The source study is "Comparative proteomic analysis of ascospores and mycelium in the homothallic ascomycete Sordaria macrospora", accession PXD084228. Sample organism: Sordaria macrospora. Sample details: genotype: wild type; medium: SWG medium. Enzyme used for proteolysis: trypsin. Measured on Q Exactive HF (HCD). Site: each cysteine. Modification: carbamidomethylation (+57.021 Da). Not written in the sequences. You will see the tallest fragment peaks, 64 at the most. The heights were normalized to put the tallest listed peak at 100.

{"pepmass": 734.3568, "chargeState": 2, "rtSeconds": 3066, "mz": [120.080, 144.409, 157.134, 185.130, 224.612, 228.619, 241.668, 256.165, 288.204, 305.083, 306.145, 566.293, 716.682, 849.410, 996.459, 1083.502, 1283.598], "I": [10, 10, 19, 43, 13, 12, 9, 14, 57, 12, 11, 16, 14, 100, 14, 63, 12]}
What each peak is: y(7)+ = 849.410 | y(9)+ = 1083.502 | y(2)+ = 288.204 | b(2)+ = 185.130 | a(2)+ = 157.134 | y(4)+ = 566.293 | b(3)+ = 256.165 | y(11)+ = 1283.598 | immonium F = 120.080
Putative peptide: ALAESFPADYDIR
Confidence: 99%
Could also be: n/a
PTMs: none | Calculated monoisotopic mass: 1466.7042 Da | Precursor mass error: -3.5 ppm | Bond coverage: 6 of 12 | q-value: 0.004 | Protein: Pentafunctional AROM polypeptide (SMACR_02366, A0A8S8ZL03) | Residues: 1440-1452 | Protein's organism: Sordaria macrospora | Measured neutral mass: 1466.699 Da | Stretches of unproven order: A1-L2, S5-F6, P7-D9, Y10-D11, I12-R13